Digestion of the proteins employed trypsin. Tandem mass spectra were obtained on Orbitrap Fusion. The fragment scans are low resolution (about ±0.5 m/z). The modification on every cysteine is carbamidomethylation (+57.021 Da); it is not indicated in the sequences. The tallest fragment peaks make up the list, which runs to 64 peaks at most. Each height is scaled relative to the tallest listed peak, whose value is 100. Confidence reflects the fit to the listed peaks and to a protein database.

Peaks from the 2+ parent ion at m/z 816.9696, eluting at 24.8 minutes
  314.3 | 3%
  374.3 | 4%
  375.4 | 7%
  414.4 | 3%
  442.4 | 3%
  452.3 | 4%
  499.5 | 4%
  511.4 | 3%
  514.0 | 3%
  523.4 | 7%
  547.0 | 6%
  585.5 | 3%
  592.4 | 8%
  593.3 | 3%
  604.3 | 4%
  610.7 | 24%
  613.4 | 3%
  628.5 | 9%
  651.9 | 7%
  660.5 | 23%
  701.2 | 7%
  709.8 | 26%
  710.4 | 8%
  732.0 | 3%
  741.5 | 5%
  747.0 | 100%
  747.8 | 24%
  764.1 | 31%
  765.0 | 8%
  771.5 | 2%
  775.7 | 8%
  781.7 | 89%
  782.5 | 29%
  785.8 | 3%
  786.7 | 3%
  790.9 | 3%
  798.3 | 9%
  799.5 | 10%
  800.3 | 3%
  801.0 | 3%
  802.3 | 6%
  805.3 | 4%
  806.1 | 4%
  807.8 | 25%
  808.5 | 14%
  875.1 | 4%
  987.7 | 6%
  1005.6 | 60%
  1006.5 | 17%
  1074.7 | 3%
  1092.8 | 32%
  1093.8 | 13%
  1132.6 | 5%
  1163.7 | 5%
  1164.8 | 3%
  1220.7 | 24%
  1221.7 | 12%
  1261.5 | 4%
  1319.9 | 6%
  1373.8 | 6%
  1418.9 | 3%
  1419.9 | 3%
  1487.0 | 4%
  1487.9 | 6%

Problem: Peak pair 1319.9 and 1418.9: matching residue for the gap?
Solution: Taking the difference yields 99.0, in agreement with valine (V), residue mass 99.1.

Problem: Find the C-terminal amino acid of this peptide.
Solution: K = lysine.

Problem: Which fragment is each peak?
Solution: y6 (710.4) | y9 +PTP (1005.6) | y10 +S (1092.8) | y10++ (547.0) | y11 +A (1163.7) | y12 +G (1220.7) | y12++ (610.7) | y13 +V (1319.9) | y13++ (660.5) | y14 +V (1418.9) | y14++ (709.8) | b3 +TIV (314.3) | b7 (628.5) | b14 (1373.8) | b15 +L (1487.0) | y9-H2O (987.7) | y10-H2O (1074.7) | b6-H2O (523.4) | a5 (442.4) | y9 M+1 (1006.5) | y10 M+1 (1093.8) | y11 M+1 (1164.8) | y12 M+1 (1221.7) | y14 M+1 (1419.9)

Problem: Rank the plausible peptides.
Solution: TIVVGASPTPHAEILK
Confidence: 99%